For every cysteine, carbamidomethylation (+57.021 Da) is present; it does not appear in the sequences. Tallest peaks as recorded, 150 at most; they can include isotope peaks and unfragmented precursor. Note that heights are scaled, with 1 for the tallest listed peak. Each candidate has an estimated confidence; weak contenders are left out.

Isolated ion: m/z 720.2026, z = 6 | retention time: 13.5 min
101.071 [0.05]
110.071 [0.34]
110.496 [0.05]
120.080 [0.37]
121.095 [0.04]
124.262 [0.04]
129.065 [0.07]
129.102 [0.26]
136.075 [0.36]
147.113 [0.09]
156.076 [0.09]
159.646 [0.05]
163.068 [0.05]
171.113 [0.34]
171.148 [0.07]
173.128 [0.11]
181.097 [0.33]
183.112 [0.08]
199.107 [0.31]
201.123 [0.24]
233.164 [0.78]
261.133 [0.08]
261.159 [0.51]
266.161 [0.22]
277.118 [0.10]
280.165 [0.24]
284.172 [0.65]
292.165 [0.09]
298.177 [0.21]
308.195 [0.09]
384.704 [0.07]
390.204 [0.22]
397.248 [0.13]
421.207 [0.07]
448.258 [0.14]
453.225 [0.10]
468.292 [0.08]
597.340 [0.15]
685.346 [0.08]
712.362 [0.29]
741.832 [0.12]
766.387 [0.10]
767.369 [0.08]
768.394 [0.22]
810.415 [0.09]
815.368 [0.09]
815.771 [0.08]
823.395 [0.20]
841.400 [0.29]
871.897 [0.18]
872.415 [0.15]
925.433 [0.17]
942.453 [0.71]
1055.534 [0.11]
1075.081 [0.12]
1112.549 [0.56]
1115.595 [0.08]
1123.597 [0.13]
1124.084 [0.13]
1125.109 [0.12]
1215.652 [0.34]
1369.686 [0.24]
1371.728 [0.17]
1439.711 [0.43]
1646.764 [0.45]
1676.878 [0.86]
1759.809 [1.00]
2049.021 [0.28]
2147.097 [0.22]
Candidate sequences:
#1 LFEYKEDSKLDYNNIPTVVFSHPPIGTVGLTEDEAIHK, 99%
Chemical formula: C197H299N47O62
Calculated monoisotopic mass: 4315.1689 Da
Cleavages seen: 20 of 37
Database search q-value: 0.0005
Precursor neutral mass: 4315.172 Da
Fragment assignments:
110.071,immonium H
120.080,immonium F
129.102,y1-H2O
136.075,immonium Y
147.113,y1
171.113,IG internal
173.128,TV-CO internal
181.097,PT-H2O internal
183.112,TV-H2O internal
199.107,PT internal
201.123,TV internal
233.164,a2
261.159,b2
266.161,y2-H2O
277.118,FE internal
280.165,PTV-H2O internal
284.172,y2
292.165,YK internal
298.177,PTV internal
308.195,PPI internal
390.204,b3
397.248,y3
421.207,y7^2
468.292,y4
597.340,y5
685.346,y13^2
712.362,y6
810.415,b6
823.395,b13^2
841.400,y7
871.897,b14-NH3^2
925.433,b7
942.453,y8
1055.534,y9
1112.549,y10
1123.597,y21^2
1369.686,y13
1676.878,y16
1759.809,b14
2147.097,y20

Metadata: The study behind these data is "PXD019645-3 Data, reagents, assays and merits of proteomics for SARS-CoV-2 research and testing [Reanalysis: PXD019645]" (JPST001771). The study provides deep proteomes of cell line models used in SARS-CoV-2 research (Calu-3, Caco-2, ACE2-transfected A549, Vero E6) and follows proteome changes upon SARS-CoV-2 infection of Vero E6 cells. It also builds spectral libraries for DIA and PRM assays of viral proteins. Proteins were digested with trypsin. Acquisition instrument: Orbitrap Fusion Lumos.